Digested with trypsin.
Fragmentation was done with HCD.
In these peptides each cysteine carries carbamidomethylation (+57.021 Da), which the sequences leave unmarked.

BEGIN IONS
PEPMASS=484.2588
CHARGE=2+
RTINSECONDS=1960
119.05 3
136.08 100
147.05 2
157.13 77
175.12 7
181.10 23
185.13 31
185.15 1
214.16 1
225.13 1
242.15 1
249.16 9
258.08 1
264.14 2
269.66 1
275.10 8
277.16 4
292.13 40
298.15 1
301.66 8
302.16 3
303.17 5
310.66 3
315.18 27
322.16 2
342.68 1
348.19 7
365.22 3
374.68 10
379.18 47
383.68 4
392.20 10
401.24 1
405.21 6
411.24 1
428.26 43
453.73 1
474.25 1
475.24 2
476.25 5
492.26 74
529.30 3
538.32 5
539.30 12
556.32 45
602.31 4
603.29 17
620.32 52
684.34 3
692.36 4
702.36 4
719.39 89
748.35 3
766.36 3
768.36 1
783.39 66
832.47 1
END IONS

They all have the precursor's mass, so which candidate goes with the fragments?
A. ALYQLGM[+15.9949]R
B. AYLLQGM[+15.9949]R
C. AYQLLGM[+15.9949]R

Choose A, ALYQLGM[+15.9949]R.

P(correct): 99%
Fragment ions: 136.08 -> imm. Y; 719.39 -> y6-CH4SO; 157.13 -> a2; 492.26 -> y4; 783.39 -> y6; 620.32 -> y5; 379.18 -> y3; 556.32 -> y5-CH4SO; 428.26 -> y4-CH4SO; 292.13 -> int. YQ; 185.13 -> b2; 315.18 -> y3-CH4SO; 603.29 -> y5-NH3; 392.20 -> y6++; 249.16 -> int. LY-CO; 175.12 -> y1; 348.19 -> b3; 405.21 -> int. LYQ; 476.25 -> b4; 383.68 -> y6-NH3++; 277.16 -> int. LY; 766.36 -> y6-NH3; 310.66 -> y5++; 475.24 -> y4-NH3; 322.16 -> y2; 264.14 -> int. YQ-CO; 474.25 -> y4-H2O; 242.15 -> int. QL; 832.47 -> y7-CH4SO; 214.16 -> int. QL-CO